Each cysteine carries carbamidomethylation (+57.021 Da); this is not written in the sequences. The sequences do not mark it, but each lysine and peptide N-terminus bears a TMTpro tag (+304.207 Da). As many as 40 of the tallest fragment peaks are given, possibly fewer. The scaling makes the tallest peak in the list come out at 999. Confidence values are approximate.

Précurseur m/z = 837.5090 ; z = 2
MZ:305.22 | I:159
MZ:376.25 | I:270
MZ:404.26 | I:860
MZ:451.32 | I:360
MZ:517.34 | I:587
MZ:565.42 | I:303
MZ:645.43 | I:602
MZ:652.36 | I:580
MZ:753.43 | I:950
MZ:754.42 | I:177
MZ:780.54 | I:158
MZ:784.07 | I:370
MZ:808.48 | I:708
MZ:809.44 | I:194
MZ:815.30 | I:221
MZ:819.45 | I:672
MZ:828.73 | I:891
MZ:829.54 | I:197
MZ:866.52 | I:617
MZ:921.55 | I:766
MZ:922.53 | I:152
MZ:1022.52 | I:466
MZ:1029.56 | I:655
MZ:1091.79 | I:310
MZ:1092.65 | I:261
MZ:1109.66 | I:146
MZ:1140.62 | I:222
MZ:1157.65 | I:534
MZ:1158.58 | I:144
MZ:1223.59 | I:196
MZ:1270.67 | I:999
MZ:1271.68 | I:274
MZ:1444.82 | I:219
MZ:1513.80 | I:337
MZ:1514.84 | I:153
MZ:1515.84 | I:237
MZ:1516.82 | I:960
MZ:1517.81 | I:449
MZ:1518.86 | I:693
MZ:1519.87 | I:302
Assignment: VIQYLTSNK
Chance of being right: 0.99
Modifications: only the fixed ones | Share of listed intensity explained: 68% | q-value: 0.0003 | From protein: Nuclear valosin-containing protein-like (NVL, O15381) | Order taken from the database: none
Annotated peaks: 376.25: a1 | 404.26: b1 | 451.32: y1 | 517.34: b2 | 565.42: y2 | 645.43: b3 | 652.36: y3 | 753.43: y4 | 754.42: y4+i | 780.54: a4 | 808.48: b4 | 809.44: b4+i | 828.73: prec-H2O^2 | 866.52: y5 | 921.55: b5 | 922.53: b5+i | 1022.52: b6 | 1029.56: y6 | 1109.66: b7 | 1140.62: y7-NH3 | 1157.65: y7 | 1158.58: y7+i | 1223.59: b8 | 1270.67: y8 | 1271.68: y8+i

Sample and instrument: Taxonomy: Homo sapiens. Biotin-labelled proteins captured on streptavidin magnetic beads, eluted by boiling, digested, TMT labelled, peptides fractionated; LC-MS/MS on Q Exactive Orbitrap. Sample conditions: strain: HEK293; material: streptavidin pulldown of cell lysate; extract: biotinylated proteins (BASU proximity labelling, streptavidin enrichment); mixed conditions: ZIKV sfRNA-BoxB or control RNA motif, Zika virus or mock infection. The protein sample was treated with trypsin for digestion. Run on Q Exactive HF, fragmented with CID. Fragment tolerance: 0.5 m/z.